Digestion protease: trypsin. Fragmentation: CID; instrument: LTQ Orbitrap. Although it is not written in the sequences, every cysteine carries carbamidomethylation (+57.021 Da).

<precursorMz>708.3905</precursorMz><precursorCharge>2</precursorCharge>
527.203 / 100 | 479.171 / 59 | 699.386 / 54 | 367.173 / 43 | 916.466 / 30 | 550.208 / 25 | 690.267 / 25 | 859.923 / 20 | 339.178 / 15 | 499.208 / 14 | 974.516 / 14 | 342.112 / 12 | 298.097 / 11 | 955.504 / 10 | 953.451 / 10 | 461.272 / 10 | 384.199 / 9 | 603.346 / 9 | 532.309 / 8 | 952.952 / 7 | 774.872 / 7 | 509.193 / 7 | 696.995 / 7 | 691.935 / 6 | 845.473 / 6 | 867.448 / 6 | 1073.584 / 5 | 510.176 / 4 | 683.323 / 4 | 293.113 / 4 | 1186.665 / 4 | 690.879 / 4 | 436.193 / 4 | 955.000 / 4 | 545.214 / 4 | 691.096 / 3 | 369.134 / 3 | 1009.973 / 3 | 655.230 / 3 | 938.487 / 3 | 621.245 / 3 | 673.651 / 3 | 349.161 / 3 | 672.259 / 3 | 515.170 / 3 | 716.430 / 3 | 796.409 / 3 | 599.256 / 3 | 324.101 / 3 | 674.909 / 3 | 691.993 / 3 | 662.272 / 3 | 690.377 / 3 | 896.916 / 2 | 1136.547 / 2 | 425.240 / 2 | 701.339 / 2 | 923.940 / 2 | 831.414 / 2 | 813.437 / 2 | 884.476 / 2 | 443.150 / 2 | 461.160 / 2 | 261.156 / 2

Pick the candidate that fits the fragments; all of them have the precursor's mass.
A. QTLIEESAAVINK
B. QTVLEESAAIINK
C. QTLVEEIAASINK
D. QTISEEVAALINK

C
A count of matched b and y ions gives 3 for A, 5 for B, 12 for C and 3 for D.

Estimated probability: 0.99
Matched peaks: 261.156 = y2, 425.240 = b4-NH3, 461.272 = y4, 532.309 = y5, 603.346 = y6, 683.323 = b6-NH3, 699.386 = parent-H2O^2+, 716.430 = y7, 796.409 = b7-NH3, 813.437 = b7, 845.473 = y8, 867.448 = b8-NH3, 884.476 = b8, 938.487 = b9-NH3, 955.504 = b9, 974.516 = y9, 1073.584 = y10, 1186.665 = y11